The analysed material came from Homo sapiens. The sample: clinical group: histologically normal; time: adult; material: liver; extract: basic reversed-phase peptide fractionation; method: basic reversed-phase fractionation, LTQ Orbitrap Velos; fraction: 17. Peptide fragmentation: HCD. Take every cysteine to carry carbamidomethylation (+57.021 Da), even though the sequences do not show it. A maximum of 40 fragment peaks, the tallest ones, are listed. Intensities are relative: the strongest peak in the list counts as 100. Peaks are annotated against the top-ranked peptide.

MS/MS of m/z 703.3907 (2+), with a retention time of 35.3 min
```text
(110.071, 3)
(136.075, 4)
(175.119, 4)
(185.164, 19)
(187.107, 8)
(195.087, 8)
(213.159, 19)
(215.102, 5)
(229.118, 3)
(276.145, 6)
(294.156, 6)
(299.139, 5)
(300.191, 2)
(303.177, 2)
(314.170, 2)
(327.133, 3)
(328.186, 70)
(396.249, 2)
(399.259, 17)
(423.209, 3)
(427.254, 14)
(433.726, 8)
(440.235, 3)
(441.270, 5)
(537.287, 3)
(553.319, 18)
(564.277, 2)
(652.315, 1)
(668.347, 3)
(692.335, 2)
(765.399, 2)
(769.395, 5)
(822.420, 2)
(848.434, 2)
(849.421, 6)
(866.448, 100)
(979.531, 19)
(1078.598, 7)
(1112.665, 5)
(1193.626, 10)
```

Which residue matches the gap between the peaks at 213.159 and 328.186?
The observed gap, 115.027, agrees with the residue mass of aspartate (D), 115.027.

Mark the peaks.
  175.119 y1 +R
  303.177 y2 +Q
  440.235 y3 +H
  553.319 y4 +I
  668.347 y5 +D
  769.395 y6 +T
  866.448 y7 +P
  433.726 y7^2
  979.531 y8 +I
  1078.598 y9 +V
  1193.626 y10 +D
  213.159 b2 +VL
  328.186 b3 +D
  427.254 b4 +V
  423.209 y3-NH3
  848.434 y7-H2O
  849.421 y7-NH3
  185.164 a2
  300.191 a3
  399.259 a4
  187.107 int(DV-CO)
  215.102 int(DV)
  229.118 int(LD)
  441.270 int(LDVI)
  564.277 int(PTDIH)
  692.335 int(PTDIHQ)
  110.071 immonium H

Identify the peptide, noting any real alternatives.
VLDVIPTDIHQR, 99%

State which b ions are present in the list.
b2, b3 and b4.